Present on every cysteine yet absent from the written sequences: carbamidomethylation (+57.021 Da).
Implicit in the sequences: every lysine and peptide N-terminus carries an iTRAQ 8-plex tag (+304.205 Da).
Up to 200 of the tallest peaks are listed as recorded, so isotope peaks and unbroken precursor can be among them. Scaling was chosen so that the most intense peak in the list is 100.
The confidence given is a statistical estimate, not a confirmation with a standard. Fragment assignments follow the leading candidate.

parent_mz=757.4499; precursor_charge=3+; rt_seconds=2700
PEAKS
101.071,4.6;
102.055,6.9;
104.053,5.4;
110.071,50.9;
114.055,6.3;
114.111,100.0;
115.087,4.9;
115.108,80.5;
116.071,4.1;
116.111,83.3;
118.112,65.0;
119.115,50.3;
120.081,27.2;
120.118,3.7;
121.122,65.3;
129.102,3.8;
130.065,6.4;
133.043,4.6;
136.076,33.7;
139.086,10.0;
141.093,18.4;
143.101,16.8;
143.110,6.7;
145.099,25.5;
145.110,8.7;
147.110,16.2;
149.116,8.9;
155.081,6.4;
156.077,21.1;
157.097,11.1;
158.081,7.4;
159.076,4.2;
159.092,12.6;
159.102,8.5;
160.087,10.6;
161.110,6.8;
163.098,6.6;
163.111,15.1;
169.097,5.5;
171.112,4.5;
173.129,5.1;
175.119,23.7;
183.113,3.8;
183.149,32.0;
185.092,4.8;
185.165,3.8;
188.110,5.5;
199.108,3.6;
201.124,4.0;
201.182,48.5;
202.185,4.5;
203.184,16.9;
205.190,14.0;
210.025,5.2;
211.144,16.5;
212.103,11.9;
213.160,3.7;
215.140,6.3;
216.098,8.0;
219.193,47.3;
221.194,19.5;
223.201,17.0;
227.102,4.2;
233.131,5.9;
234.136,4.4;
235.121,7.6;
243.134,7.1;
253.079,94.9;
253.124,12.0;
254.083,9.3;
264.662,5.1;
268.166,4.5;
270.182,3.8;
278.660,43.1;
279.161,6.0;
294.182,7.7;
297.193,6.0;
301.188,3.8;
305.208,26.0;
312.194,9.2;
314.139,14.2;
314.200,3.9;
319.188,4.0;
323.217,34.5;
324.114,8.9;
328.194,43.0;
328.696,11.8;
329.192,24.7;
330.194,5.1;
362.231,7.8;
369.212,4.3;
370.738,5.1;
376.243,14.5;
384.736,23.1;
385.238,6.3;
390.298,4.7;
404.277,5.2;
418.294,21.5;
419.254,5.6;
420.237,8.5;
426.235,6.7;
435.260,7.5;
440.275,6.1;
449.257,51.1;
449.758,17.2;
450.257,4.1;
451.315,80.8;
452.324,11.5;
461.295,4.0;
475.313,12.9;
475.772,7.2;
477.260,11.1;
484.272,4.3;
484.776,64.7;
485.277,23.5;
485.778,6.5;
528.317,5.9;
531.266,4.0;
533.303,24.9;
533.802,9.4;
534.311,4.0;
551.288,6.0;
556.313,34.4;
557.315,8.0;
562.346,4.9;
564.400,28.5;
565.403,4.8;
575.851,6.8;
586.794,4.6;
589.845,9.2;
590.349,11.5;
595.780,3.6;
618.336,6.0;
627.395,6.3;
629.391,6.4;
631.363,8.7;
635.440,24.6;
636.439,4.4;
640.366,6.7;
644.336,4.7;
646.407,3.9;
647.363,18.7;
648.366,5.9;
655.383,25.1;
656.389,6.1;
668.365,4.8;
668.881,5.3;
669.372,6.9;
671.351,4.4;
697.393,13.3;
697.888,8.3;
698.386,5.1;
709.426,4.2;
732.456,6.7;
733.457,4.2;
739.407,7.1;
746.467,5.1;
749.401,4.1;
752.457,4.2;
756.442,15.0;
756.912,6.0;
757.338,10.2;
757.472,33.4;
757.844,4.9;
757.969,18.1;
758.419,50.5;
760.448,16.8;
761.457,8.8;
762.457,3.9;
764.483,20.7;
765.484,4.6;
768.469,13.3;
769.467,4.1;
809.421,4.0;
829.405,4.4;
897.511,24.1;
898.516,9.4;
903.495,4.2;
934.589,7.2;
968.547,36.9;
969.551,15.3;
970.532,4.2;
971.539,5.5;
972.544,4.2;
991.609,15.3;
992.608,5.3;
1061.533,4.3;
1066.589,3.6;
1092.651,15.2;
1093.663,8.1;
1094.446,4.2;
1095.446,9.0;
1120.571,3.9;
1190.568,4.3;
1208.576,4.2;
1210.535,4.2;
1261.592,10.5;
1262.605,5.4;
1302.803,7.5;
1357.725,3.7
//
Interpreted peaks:
E immonium	102.055
H immonium	110.071
reporter	114.111
reporter	115.108
reporter	116.111
reporter	118.112
reporter	119.115
reporter	120.118
reporter	121.122
int TG	159.076
int AP	169.097
int GL	171.112
int PI-28	183.149
int VL-28	185.165
int PI	211.144
int VL	213.160
int IT	215.140
int TGG	216.098
int LE	243.134
b3^2+	278.660
b3^2+ M+1	279.161
int PIT-18	294.182
int PIT	312.194
b4-18^2+	319.188
b4^2+	328.194
b4^2+ M+1	328.696
b1	362.231
int PITG	369.212
b5^2+	384.736
b5^2+ M+1	385.238
b2	419.254
int PITGG	426.235
b6^2+	449.257
b6^2+ M+1	449.758
b6^2+ M+2	450.257
y1	451.315
b7-18^2+	475.772
b7^2+	484.776
b7^2+ M+1	485.277
b7^2+ M+2	485.778
a3	528.317
b8^2+	533.303
b8^2+ M+1	533.802
b3	556.313
b3 M+1	557.315
y2	564.400
y2 M+1	565.403
b9^2+	589.845
b9^2+ M+1	590.349
b10-18^2+	631.363
y3	635.440
y3 M+1	636.439
b10^2+	640.366
b4	655.383
b4 M+1	656.389
b11^2+	668.881
b12^2+	697.393
y4-18	746.467
y4	764.483
y4 M+1	765.484
b5	768.469
b5 M+1	769.467
b6	897.511
b6 M+1	898.516
y6	934.589
b7	968.547
b7 M+1	969.551
y7	991.609
y7 M+1	992.608
y8	1092.651
y8 M+1	1093.663
y10	1302.803
Putative peptide: GGHVLEAPITGGLEALK (confident)
Elemental formula: C88[13C]14H172N26[15N]2O29
Calculated monoisotopic mass: 2269.3255 Da
Matched intensity: 52%
Bond coverage: 16 of 16
Source protein: 3-hydroxyisobutyrate dehydrogenase (C7M84_024919, A0A3R7PT78)
Position in protein: 146-162
Taxon: Penaeus vannamei

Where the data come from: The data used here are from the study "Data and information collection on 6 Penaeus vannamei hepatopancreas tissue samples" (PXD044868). Sample from Penaeus vannamei. Recorded for this sample: material: hepatopancreas; treatment: white spot syndrome virus infection; time: 12 h post infection. Peptides were produced with trypsin as the protease. Acquired on Q Exactive HF.